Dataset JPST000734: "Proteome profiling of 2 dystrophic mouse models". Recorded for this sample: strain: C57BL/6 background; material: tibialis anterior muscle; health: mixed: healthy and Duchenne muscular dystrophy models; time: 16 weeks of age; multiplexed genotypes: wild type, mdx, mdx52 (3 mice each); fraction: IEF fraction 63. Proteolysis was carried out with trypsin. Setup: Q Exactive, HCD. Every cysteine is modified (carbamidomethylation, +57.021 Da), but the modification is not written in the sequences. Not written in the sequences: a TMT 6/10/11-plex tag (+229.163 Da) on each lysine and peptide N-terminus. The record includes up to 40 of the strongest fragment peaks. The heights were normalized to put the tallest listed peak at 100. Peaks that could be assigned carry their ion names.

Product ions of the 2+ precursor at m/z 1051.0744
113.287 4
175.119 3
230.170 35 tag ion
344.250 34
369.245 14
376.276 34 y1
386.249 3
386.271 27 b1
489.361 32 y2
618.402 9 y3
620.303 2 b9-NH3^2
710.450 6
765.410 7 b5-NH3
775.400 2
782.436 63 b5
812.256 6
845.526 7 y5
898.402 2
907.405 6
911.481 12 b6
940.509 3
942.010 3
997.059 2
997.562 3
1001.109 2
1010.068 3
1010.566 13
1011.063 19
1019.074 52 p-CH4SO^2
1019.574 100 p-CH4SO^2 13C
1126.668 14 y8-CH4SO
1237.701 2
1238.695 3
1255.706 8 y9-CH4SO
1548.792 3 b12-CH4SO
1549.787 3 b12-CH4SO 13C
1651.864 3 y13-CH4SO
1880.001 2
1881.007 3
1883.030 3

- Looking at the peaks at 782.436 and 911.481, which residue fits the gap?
  The gap is 129.045, which matches glutamate (E), residue mass 129.043.

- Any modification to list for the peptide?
  Yes, it has oxidation on M8.

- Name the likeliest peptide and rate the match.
  RPSPDEPM[Oxidation]TNLELK, probability 99%

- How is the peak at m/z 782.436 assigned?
  m/z 782.436: b5, the first 5 residues (RPSPD), charge 1+.

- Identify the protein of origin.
  Cysteine and histidine-rich domain-containing protein 1 (Chordc1, Q9D1P4), residues 108 to 121.